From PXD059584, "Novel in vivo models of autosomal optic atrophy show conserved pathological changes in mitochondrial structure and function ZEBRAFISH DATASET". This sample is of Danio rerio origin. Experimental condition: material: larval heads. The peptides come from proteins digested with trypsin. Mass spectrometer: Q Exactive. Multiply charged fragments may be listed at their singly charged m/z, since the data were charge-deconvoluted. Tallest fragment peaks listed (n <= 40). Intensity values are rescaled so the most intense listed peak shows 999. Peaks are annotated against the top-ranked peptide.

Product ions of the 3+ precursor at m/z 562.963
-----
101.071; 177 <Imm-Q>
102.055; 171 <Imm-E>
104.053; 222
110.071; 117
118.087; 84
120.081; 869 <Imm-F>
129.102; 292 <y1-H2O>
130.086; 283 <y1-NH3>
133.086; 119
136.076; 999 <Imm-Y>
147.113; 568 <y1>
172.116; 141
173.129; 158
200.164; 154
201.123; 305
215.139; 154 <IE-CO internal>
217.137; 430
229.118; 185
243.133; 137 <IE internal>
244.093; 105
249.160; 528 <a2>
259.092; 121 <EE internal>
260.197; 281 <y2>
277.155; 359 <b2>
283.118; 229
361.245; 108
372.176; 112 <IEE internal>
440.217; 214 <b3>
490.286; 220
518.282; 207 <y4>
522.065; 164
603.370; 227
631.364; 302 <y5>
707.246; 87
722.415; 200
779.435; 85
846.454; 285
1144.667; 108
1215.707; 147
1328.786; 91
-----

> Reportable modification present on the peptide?
None.

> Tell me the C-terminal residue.
The residue is lysine (K).

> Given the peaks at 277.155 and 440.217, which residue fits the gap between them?
The gap comes to 163.062. The residue that fits is tyrosine (Y), residue mass 163.063.

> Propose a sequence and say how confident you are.
YLYLQNNFIEEIK
Confidence: confident

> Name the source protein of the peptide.
Lumican (lum, Q6IQQ7), residues 74 to 86.

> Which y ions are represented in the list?
y1, y2, y4 and y5.